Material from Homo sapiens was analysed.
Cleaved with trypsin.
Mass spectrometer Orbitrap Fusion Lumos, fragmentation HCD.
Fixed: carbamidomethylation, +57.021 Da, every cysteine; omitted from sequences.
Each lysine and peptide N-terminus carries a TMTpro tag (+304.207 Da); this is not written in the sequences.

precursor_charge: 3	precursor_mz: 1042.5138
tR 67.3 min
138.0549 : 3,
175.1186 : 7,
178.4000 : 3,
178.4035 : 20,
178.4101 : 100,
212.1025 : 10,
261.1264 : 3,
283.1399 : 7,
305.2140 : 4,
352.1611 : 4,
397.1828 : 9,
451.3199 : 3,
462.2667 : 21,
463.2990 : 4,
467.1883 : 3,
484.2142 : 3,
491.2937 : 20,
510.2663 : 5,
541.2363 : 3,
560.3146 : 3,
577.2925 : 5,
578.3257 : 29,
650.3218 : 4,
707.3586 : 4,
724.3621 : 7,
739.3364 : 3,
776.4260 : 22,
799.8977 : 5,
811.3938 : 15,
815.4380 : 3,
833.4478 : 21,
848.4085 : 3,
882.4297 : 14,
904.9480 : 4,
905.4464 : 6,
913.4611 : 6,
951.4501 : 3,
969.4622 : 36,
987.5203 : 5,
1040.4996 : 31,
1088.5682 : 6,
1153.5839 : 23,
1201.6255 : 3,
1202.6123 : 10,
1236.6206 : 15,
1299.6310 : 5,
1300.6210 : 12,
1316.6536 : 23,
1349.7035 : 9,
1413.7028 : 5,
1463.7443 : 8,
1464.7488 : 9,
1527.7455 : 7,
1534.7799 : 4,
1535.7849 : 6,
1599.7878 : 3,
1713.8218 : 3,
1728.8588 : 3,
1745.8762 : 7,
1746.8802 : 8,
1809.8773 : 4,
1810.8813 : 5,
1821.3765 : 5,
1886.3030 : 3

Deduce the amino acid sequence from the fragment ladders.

Converting the precursor at m/z 1042.5138 (3+) to neutral mass gives 3124.520 Da.

Series: y; read from: C-terminus; start: water plus a proton (19.018):
y1 175.1186: +156.1008 = R
y? 462.2667: +287.1481 = possibly M + R
y? 577.2925: +115.0258 = D
y? 724.3621: +147.0696 = F
y? 811.3938: +87.0317 = S
y? 882.4297: +71.0359 = A
y? 969.4622: +87.0325 = S
y? 1040.4996: +71.0374 = A
y? 1153.5839: +113.0843 = L/I
y? 1300.6210: +147.0371 = M(+15.99)
y? 1809.8773: +509.2563 = an unread stretch
Difference between MH+ and the last y ion: 1315.65 = an unread stretch

Start at 1.007 (a proton) and follow the b series from the N-terminus:
b1 491.2937: +490.2864 = W with the terminal +304.21
b2 578.3257: +87.0320 = S
b4 776.4260: +198.1003 = possibly P + T
b5 833.4478: +57.0218 = G
b7 987.5203: +154.0725 = possibly G + P
b8 1088.5682: +101.0479 = T
b9 1202.6123: +114.0441 = N
b10 1316.6536: +114.0413 = N
b11 1413.7028: +97.0492 = P
b12 1527.7455: +114.0427 = N

Joining the ladders at b 1527.7455 and y 1300.6210: 298.17 = an unread stretch

Result: WS{198.1003}G{154.0725}TNNPN{298.17}M(ox)LASASFD{287.1481}R, incomplete where a mass is shown. L stands for leucine or isoleucine, which have the same mass.

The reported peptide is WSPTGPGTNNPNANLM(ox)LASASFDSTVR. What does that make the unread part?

Gap 198.1003 -> PT (198.100)
Gap 154.0725 -> PG (154.074)
Gap 298.17 -> ANL (298.164)
Gap 287.1481 -> STV (287.148)
The peptide's calculated mass is 3124.521 Da.

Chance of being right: 0.99
Assigned peaks:
- 175.1186: y1 +R
- 462.2667: y4 +STV
- 577.2925: y5 +D
- 724.3621: y6 +F
- 811.3938: y7 +S
- 882.4297: y8 +A
- 969.4622: y9 +S
- 1040.4996: y10 +A
- 1153.5839: y11 +L
- 1300.6210: y12 +M(ox)
- 707.3586: y13++ +L
- 799.8977: y15++ +AN
- 1809.8773: y17 +PN
- 905.4464: y17++
- 491.2937: b1 +W
- 578.3257: b2 +S
- 776.4260: b4 +PT
- 833.4478: b5 +G
- 987.5203: b7 +PG
- 1088.5682: b8 +T
- 1202.6123: b9 +N
- 1316.6536: b10 +N
- 1413.7028: b11 +P
- 1527.7455: b12 +N
- 951.4501: y9-H2O
- 1236.6206: y12-CH4SO
- 1349.7035: y13-CH4SO
- 1463.7443: y14-CH4SO
- 1534.7799: y15-CH4SO
- 848.4085: y16-NH3++
- 1745.8762: y17-CH4SO
- 560.3146: b2-H2O
- 815.4380: b5-H2O
- 1299.6310: b10-NH3
- 463.2990: a1
- 212.1025: int. NP
- 261.1264: int. LM(ox)
- 283.1399: int. PNA
- 397.1828: int. NPNA
- 484.2142: int. PGTNN
- 510.2663: int. PNANL
- 305.2140: intact tag
- 1464.7488: y14-CH4SO isotope
- 1535.7849: y15-CH4SO isotope
- 1746.8802: y17-CH4SO isotope
- 1810.8813: y17 isotope